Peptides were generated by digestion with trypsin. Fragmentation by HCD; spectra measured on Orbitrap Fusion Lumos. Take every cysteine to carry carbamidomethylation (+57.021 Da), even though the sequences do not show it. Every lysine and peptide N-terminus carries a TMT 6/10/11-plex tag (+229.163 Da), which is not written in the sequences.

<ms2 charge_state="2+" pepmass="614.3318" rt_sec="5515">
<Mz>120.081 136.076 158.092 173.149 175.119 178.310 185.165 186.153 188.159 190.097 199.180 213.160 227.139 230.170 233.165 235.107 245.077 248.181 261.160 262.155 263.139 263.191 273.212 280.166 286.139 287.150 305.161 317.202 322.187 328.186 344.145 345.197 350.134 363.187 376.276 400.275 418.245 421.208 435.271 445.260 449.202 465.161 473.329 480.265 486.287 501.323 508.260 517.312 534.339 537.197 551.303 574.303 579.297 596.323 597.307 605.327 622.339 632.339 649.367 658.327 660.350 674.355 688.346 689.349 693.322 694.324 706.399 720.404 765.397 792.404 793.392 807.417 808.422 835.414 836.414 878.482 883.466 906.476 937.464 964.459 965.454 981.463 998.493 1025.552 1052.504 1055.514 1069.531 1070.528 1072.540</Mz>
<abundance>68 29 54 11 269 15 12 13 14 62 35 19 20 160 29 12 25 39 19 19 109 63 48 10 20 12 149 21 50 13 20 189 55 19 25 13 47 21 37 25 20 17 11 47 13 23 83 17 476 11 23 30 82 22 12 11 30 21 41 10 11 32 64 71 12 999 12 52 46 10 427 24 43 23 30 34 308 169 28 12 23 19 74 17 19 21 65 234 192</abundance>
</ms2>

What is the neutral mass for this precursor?
The value is 1226.649 Da, the product of (m/z − 1.00728) and 2.

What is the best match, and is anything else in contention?
DYADVLFR (near certain)

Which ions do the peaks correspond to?
* 120.08 = imm F
* 136.08 = imm Y
* 158.09 = y1-17
* 175.12 = y1
* 185.17 = int(VL-28)
* 213.16 = int(VL)
* 230.17 = tag ion
* 233.17 = int(LF-28)
* 235.11 = int(YA)
* 261.16 = int(LF)
* 286.14 = int(ADV)
* 305.16 = y2-17
* 317.20 = a1
* 322.19 = y2
* 328.19 = int(DVL)
* 345.20 = b1
* 350.13 = int(YAD)
* 418.25 = y3-17
* 435.27 = y3
* 449.20 = int(YADV)
* 480.27 = a2
* 508.26 = b2
* 517.31 = y4-17
* 534.34 = y4
* 551.30 = a3
* 579.30 = b3
* 605.33 = prec-18(2+)
* 632.34 = y5-17
* 649.37 = y5
* 694.32 = b4
* 720.40 = y6
* 765.40 = a5
* 793.39 = b5
* 878.48 = a6
* 883.47 = y7
* 906.48 = b6

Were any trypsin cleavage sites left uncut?
The peptide contains none.

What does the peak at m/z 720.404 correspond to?
The signal at m/z 720.404 is annotated y6: the last 6 residues (ADVLFR), charge 1+.

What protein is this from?
Lactase/phlorizin hydrolase (Lct, F8VPT3), residues 1521 to 1528.

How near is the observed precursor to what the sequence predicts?
By calculation the m/z is 614.3322, which means an error of -0.6 ppm.